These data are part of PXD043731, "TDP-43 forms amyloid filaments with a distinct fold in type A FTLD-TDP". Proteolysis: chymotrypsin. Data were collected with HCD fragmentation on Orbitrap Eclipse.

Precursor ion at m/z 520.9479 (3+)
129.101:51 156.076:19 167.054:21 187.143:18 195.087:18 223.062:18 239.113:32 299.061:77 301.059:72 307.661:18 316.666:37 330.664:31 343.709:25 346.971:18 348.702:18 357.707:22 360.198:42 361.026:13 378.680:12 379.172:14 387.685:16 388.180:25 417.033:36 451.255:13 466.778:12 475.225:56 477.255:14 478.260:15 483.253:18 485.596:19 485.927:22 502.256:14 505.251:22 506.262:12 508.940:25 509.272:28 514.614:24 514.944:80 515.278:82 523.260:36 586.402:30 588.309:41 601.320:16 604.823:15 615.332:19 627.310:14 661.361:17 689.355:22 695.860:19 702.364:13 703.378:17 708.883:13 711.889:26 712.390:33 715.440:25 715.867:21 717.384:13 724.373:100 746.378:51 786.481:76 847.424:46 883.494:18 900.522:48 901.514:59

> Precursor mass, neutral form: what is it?
A neutral mass of 1559.822 Da follows from (m/z − 1.00728) × 3.

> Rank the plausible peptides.
IGC(+57.02)RKVTGTLDANR, secure, 99%

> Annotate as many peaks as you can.
360.198,y3
475.225,y4
588.309,y5
689.355,y6
746.378,y7
847.424,y8
695.860,y12++
724.373,y13++
483.253,y13+++
615.332,b5
357.707,b6++
601.320,b11++
715.867,y13-NH3++
348.702,b6-H2O++
478.260,b9-H2O++
514.944,prec-H2O+++
502.256,int. GC(+57.02)RK
515.278,prec-H2O+++ isotope